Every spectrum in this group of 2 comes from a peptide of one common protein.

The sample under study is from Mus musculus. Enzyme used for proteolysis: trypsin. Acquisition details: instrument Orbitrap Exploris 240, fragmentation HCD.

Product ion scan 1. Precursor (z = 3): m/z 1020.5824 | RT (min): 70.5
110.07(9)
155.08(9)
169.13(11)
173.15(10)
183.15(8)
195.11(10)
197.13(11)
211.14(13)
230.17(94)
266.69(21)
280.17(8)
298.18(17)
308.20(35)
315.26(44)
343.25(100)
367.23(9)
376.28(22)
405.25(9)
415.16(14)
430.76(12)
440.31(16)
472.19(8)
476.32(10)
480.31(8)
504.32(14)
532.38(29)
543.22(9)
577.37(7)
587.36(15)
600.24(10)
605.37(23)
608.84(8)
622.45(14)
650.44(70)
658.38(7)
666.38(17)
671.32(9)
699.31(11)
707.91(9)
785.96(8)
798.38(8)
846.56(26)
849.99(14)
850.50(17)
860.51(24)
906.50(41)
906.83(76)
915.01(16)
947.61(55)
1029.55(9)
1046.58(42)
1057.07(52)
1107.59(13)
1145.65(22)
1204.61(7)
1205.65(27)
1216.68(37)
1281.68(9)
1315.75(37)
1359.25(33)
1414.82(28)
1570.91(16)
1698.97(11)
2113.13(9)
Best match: [+229.1629]-LPPLPVTPGMEGAGVVVAVGEGVGDRK[+229.1629]
Assignment confidence: confident
Fragment assignments: {"376.28": "y1 +K[+229.1629]", "532.38": "y2 +R", "266.69": "y2 2+", "860.51": "y6", "430.76": "y6 2+", "1046.58": "y8 +GE", "1145.65": "y9 +V", "1216.68": "y10 +A", "608.84": "y10 2+", "1315.75": "y11 +V", "658.38": "y11 2+", "1414.82": "y12 +V", "707.91": "y12 2+", "1570.91": "y14 +GV", "785.96": "y14 2+", "1698.97": "y16 +GA", "849.99": "y16 2+", "2113.13": "y20", "1057.07": "y20 2+", "1107.59": "y21 2+ +T", "1205.65": "y23 2+ +PV", "1359.25": "y26 2+ +PPL", "906.50": "y26 3+", "343.25": "b1 +[+229.1629]-L", "440.31": "b2 +P", "650.44": "b4 +PL", "846.56": "b6 +PV", "947.61": "b7 +T", "1029.55": "y8-NH3", "315.26": "a1", "622.45": "a4", "155.08": "int. PG", "169.13": "int. PV-CO", "183.15": "int. PL-CO", "195.11": "int. PP", "197.13": "int. PV", "211.14": "int. PL", "280.17": "int. PVT-H2O", "298.18": "int. PVT", "308.20": "int. PPL", "405.25": "int. PPLP", "415.16": "int. PGME", "472.19": "int. PGMEG", "504.32": "int. PPLPV", "543.22": "int. PGMEGA", "605.37": "int. PPLPVT", "230.17": "intact tag", "850.50": "y16 2+ 13C", "906.83": "y26 3+ 13C"}

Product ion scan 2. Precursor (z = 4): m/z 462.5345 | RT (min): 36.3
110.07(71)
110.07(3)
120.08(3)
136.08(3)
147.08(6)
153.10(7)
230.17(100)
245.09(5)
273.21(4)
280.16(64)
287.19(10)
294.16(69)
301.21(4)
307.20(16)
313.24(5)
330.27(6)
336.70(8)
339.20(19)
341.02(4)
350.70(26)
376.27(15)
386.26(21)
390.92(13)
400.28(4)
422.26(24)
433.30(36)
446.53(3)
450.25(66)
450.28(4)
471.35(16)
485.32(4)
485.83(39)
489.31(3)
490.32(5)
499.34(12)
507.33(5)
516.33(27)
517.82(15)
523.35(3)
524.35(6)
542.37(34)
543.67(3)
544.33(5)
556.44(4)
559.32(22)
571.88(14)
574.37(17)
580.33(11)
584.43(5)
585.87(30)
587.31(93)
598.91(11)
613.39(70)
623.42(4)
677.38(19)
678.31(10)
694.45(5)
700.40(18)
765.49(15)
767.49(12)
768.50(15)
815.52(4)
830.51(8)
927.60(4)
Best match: [+229.1629]-GYHLLK[+229.1629]PM[+15.9949]GK[+229.1629]
Assignment confidence: confident
Fragment assignments: {"376.27": "y1 +K[+229.1629]", "433.30": "y2 +G", "580.33": "y3 +M[+15.9949]", "677.38": "y4 +P", "339.20": "y4 2+", "517.82": "y5 2+ +K[+229.1629]", "574.37": "y6 2+ +L", "287.19": "b1 +[+229.1629]-G", "450.25": "b2 +Y", "587.31": "b3 +H", "294.16": "b3 2+", "700.40": "b4 +L", "350.70": "b4 2+", "585.87": "b6 2+ +LK[+229.1629]", "390.92": "b6 3+", "516.33": "y3-CH4SO", "613.39": "y4-CH4SO", "307.20": "y4-CH4SO 2+", "485.83": "y5-CH4SO 2+", "542.37": "y6-CH4SO 2+", "422.26": "a2", "559.32": "a3", "446.53": "precursor-CH4SO 4+", "245.09": "int. PM[+15.9949]", "471.35": "int. LK[+229.1629]", "584.43": "int. LLK[+229.1629]", "110.07": "immonium H", "136.08": "immonium Y", "230.17": "intact tag"}

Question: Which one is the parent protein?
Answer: Synaptic vesicle membrane protein VAT-1 homolog (Vat1, Q62465).

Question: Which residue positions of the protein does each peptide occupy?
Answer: LPPLPVTPGMEGAGVVVAVGEGVGDRK (116-142), GYHLLKPMGK (285-294).

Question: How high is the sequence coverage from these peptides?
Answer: Coverage = 37/406 residues = 9%.